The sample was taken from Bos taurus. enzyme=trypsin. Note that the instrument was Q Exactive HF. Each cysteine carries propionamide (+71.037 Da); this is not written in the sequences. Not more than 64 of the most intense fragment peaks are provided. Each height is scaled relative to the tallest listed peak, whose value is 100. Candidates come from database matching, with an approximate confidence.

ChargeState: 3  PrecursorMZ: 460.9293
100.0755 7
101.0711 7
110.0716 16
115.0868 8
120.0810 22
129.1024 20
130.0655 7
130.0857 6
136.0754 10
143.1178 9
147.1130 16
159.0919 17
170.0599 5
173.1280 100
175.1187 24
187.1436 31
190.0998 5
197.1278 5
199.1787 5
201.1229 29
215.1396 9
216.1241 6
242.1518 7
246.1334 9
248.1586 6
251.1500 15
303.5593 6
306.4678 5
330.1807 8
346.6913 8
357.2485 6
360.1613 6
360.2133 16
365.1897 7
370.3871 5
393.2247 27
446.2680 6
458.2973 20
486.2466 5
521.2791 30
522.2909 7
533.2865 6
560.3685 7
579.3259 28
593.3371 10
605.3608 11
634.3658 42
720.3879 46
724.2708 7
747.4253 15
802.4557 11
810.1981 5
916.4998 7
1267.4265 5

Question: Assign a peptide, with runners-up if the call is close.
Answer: TLLHNPALQAFR (prob. 99%)

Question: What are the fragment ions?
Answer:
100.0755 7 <?>
101.0711 7 <Q immonium>
110.0716 16 <H immonium>
115.0868 8 <?>
120.0810 22 <F immonium>
129.1024 20 <?>
130.0655 7 <?>
130.0857 6 <?>
136.0754 10 <?>
143.1178 9 <?>
147.1130 16 <?>
159.0919 17 <?>
170.0599 5 <?>
173.1280 100 <?>
175.1187 24 <y1>
187.1436 31 <a2>
190.0998 5 <?>
197.1278 5 <b2-H2O>
199.1787 5 <?>
201.1229 29 <?>
215.1396 9 <b2>
216.1241 6 <?>
242.1518 7 <?>
246.1334 9 <?>
248.1586 6 <?>
251.1500 15 <?>
303.5593 6 <?>
306.4678 5 <?>
330.1807 8 <b6-NH3++>
346.6913 8 <?>
357.2485 6 <?>
360.1613 6 <?>
360.2133 16 <?>
365.1897 7 <?>
370.3871 5 <?>
393.2247 27 <y3>
446.2680 6 <?>
458.2973 20 <?>
486.2466 5 <?>
521.2791 30 <y4>
522.2909 7 <?>
533.2865 6 <?>
560.3685 7 <?>
579.3259 28 <b5>
593.3371 10 <?>
605.3608 11 <?>
634.3658 42 <y5>
720.3879 46 <?>
724.2708 7 <?>
747.4253 15 <?>
802.4557 11 <y7>
810.1981 5 <?>
916.4998 7 <y8>
1267.4265 5 <?>